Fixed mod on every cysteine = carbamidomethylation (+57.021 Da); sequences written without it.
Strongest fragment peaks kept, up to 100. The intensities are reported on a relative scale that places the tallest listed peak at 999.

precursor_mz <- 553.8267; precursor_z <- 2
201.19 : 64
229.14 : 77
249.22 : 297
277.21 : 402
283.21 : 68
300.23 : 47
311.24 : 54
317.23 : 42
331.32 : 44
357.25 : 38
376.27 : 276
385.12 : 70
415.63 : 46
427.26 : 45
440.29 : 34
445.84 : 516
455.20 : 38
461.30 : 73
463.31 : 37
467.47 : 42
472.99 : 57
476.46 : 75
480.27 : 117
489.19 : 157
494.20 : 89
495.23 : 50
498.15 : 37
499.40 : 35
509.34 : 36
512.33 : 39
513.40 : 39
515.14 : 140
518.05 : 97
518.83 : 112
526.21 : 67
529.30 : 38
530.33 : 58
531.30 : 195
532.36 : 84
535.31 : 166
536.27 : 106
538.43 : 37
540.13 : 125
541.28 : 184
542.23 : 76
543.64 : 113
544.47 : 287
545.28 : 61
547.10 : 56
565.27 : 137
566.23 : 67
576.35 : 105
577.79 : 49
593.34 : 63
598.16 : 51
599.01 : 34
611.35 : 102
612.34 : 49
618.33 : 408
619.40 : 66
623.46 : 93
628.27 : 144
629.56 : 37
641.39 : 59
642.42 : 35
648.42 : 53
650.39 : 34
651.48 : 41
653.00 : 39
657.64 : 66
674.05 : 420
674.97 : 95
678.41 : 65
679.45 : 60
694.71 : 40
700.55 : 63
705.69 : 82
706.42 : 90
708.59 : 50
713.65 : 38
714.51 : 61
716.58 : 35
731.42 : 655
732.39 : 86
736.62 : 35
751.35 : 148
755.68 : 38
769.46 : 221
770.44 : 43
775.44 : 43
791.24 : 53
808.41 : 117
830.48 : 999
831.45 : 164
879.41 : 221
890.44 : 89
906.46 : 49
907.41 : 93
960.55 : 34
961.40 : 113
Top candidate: YLVISGDVLK - firm, 99%
Mods: none
Chemical formula: C52H87N11O15
Mass error: +0.5 ppm
Bonds covered: 5 of 9
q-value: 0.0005
Explained peaks:
249.22 a2
277.21 b2
376.27 b3
461.30 a4
489.19 b4
531.30 y5
532.36 y5 isotope
576.35 b5
618.33 y6
619.40 y6 isotope
731.42 y7
732.39 y7 isotope
830.48 y8
831.45 y8 isotope
960.55 b9

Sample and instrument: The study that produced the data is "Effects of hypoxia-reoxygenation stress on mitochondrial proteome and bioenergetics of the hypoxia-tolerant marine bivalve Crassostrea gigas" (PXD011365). Source organism: Magallana gigas. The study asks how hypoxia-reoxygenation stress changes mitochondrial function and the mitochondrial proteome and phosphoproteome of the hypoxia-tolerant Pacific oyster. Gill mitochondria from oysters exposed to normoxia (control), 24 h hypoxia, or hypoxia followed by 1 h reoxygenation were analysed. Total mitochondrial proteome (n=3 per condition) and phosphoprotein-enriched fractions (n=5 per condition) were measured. Experimental condition: material: gill mitochondria; extract: phosphoprotein-enriched mitochondrial proteins. Enzyme: trypsin. Fragment m/z values are accurate only to about 0.5.